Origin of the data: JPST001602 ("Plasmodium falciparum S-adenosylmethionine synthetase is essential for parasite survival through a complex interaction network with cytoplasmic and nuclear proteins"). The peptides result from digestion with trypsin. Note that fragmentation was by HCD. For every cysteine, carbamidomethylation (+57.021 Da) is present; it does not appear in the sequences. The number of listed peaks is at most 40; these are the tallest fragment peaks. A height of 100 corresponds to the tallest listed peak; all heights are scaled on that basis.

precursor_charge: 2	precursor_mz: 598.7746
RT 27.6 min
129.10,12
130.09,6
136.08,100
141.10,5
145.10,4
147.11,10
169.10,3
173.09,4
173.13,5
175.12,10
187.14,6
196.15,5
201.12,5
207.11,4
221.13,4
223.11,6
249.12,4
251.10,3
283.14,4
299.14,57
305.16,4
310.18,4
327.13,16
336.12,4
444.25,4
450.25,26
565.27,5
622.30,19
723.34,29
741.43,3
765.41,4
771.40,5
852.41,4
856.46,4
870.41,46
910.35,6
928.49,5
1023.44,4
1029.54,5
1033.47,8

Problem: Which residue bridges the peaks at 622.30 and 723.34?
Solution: Spacing 101.04 -> threonine (T), residue mass 101.05.

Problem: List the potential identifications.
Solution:
1) YYFTGDGAFR (almost certain, 99%)

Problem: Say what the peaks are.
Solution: 136.08 is Y immonium, 175.12 is y1, 221.13 is internal FT-CO, 249.12 is internal FT, 299.14 is a2, 305.16 is y2-NH3, 327.13 is b2, 450.25 is y4, 565.27 is y5, 622.30 is y6, 723.34 is y7, 870.41 is y8, 1033.47 is y9